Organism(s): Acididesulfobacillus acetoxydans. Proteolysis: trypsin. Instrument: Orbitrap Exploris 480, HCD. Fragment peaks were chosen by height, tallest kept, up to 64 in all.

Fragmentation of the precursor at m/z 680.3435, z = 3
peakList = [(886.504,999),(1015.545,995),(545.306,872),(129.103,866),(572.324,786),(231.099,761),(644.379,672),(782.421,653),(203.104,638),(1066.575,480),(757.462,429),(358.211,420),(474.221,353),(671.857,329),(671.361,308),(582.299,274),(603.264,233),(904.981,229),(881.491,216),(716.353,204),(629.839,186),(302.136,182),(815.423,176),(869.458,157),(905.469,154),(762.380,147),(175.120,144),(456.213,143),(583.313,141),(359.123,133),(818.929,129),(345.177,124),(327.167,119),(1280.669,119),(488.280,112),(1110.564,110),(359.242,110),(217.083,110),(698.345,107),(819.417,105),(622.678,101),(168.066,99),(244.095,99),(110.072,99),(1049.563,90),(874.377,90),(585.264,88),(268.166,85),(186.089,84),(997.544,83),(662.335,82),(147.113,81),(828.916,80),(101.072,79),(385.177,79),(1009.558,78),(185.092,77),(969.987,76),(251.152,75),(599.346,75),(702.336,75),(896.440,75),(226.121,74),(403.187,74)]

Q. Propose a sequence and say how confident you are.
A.
#1 TEATLNEDVGQVTVSHPGGK, probability 0.99

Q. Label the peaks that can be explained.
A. {"imm Q": 101.072, "imm H": 110.072, "y1-H2O": 129.103, "y1": 147.113, "a2": 203.104, "b2": 231.099, "b3": 302.136, "y4": 358.211, "internal NED": 359.123, "b4-H2O": 385.177, "b4": 403.187, "y6": 582.299, "y12++": 583.313, "y15++": 762.380, "y8": 782.421, "y16++": 818.929, "y17++": 869.458, "b8": 874.377, "y9": 881.491, "y18-NH3++": 896.440, "y18++": 904.981, "y10": 1009.558, "y11-NH3": 1049.563, "y11": 1066.575, "y13": 1280.669}
Further peaks fit a co-eluting peptide: TDKEELVGEALR/2 at m/z 680.36, with y1 175.120, b2 217.083, b3 345.177, y3 359.242, b4 474.221, y5 545.306, b5 603.264, y6 644.379, b6 716.353, y7 757.462, b7 815.423, y8 886.504, y9 1015.545